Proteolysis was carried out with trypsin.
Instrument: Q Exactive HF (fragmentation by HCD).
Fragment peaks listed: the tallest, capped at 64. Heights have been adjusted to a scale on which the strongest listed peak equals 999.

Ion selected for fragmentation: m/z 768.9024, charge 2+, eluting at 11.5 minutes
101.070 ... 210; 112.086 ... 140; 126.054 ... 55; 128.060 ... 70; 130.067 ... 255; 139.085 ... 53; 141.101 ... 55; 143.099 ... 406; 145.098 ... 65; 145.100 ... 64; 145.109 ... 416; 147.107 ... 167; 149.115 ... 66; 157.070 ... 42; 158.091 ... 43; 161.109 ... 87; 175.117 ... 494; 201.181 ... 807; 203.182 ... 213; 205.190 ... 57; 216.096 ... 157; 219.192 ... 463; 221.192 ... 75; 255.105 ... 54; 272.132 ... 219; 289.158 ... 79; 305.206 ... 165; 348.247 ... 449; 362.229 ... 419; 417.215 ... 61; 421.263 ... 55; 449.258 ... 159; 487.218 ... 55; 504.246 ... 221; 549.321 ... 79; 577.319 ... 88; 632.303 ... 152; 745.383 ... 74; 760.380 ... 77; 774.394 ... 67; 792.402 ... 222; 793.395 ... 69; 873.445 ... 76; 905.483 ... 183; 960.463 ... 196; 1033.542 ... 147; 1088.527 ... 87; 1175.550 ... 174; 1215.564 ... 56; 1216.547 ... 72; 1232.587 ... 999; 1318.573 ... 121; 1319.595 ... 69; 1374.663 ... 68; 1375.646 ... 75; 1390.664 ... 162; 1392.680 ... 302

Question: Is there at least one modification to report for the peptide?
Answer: Yes, modified as follows: an iTRAQ 8-plex tag on the N-terminus.

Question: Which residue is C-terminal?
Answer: R, arginine.

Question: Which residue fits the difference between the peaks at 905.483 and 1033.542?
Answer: The difference is 128.059, which corresponds to glutamine (Q), residue mass 128.059.

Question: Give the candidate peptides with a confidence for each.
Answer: [iTRAQ8plex]-GSQSQLQSQNR
Confidence: 99%
Alternative assignments: -

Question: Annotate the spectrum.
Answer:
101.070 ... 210 imm. Q; 112.086 ... 140 imm. R-NH3; 126.054 ... 55 ?; 128.060 ... 70 ?; 130.067 ... 255 ?; 139.085 ... 53 ?; 141.101 ... 55 ?; 143.099 ... 406 ?; 145.098 ... 65 ?; 145.100 ... 64 ?; 145.109 ... 416 ?; 147.107 ... 167 ?; 149.115 ... 66 ?; 157.070 ... 42 ?; 158.091 ... 43 y1-NH3; 161.109 ... 87 ?; 175.117 ... 494 y1; 201.181 ... 807 ?; 203.182 ... 213 ?; 205.190 ... 57 ?; 216.096 ... 157 ?; 219.192 ... 463 ?; 221.192 ... 75 ?; 255.105 ... 54 ?; 272.132 ... 219 y2-NH3; 289.158 ... 79 y2; 305.206 ... 165 intact tag; 348.247 ... 449 ?; 362.229 ... 419 b1; 417.215 ... 61 y3; 421.263 ... 55 a2; 449.258 ... 159 b2; 487.218 ... 55 y4-NH3; 504.246 ... 221 y4; 549.321 ... 79 a3; 577.319 ... 88 b3; 632.303 ... 152 y5; 745.383 ... 74 y6; 760.380 ... 77 precursor-NH3++; 774.394 ... 67 b5-H2O; 792.402 ... 222 b5; 793.395 ... 69 ?; 873.445 ... 76 y7; 905.483 ... 183 b6; 960.463 ... 196 y8; 1033.542 ... 147 b7; 1088.527 ... 87 y9; 1175.550 ... 174 y10; 1215.564 ... 56 ?; 1216.547 ... 72 ?; 1232.587 ... 999 ?; 1318.573 ... 121 ?; 1319.595 ... 69 ?; 1374.663 ... 68 ?; 1375.646 ... 75 ?; 1390.664 ... 162 ?; 1392.680 ... 302 ?

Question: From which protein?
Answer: AB hydrolase-1 domain-containing protein (Dmel\CG17097, E2QCS7), residues 473 to 483.

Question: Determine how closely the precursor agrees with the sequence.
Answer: m/z (calc) = 768.9052; error = -3.7 ppm.

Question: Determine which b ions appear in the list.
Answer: b1, b2, b3, b5, b6 and b7.

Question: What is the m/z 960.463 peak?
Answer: m/z 960.463 represents y8, namely the last 8 residues (SQLQSQNR), charge 1+.